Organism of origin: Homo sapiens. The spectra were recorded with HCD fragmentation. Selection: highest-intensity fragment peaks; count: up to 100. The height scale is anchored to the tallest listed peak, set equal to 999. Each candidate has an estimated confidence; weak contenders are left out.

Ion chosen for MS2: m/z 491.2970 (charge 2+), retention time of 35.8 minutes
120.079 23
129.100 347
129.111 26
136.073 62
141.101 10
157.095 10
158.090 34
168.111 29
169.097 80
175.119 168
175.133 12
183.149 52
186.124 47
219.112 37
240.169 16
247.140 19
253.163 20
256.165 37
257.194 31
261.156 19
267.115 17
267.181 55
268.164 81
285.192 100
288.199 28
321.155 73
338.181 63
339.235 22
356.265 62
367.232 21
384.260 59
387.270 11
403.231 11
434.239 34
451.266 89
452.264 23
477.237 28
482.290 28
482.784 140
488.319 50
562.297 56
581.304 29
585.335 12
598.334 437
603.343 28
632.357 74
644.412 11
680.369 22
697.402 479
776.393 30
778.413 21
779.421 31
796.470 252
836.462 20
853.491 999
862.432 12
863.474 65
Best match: KGVVFLYR (very strong)
PTMs: none; Chemical formula: C48H76N12O10; Calculated mass: 980.5807 Da; Precursor error: -1.3 ppm; From protein: Brevican core protein (BCAN, Q96GW7); Species: Homo sapiens; Neutral mass: 980.579 Da
What each peak is: 120.079 (F immonium); 136.073 (Y immonium); 157.095 (int GV); 158.090 (y1-NH3); 168.111 (b2-H2O); 169.097 (b2-NH3); 175.119 (y1); 186.124 (b2); 256.165 (int GVV); 257.194 (a3); 267.181 (b3-H2O); 268.164 (b3-NH3); 285.192 (b3); 321.155 (y2-NH3); 338.181 (y2); 356.265 (a4); 367.232 (b4-NH3); 384.260 (b4); 403.231 (int GVVF); 434.239 (y3-NH3); 451.266 (y3); 482.290 (prec-H2O++); 482.784 (prec-NH3++); 581.304 (y4-NH3); 598.334 (y4); 644.412 (b6); 680.369 (y5-NH3); 697.402 (y5); 796.470 (y6); 836.462 (y7-NH3); 853.491 (y7)